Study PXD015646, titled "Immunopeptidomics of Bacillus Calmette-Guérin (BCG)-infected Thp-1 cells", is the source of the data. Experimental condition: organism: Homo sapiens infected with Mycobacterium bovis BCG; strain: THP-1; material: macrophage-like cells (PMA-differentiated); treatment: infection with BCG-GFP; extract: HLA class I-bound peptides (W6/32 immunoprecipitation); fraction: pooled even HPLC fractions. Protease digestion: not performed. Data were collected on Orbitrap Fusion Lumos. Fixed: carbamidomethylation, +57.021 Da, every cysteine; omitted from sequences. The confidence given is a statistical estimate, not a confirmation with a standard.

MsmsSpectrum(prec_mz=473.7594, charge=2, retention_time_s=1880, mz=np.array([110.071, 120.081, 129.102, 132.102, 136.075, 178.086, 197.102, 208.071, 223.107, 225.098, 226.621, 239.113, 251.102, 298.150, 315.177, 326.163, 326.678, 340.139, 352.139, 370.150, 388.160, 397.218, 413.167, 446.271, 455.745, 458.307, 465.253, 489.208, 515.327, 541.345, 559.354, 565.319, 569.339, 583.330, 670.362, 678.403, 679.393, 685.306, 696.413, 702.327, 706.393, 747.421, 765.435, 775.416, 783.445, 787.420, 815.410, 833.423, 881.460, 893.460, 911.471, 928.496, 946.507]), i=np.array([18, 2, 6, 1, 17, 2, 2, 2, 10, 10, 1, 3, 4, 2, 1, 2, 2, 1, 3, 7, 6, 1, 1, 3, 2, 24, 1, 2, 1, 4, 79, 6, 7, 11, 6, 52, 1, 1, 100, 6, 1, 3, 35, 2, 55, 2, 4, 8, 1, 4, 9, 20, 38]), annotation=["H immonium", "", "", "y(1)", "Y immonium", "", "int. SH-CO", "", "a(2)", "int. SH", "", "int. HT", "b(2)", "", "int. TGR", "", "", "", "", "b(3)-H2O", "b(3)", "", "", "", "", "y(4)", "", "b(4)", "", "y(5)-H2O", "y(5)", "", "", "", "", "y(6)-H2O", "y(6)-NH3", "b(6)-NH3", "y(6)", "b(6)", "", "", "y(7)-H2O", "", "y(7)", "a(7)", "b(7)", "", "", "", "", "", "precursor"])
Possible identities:
  YSHTGRII - 99%
PTMs: none
Share of listed intensity explained: 81%
Backbone bonds with an ion: 6 of 7
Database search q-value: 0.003
Protein match: Endoplasmic reticulum-Golgi intermediate compartment protein 1 (ERGIC1, Q969X5)
Position in protein: 219-226
Precursor neutral mass: 945.504 Da
Residues whose order the peaks leave open: G5-R6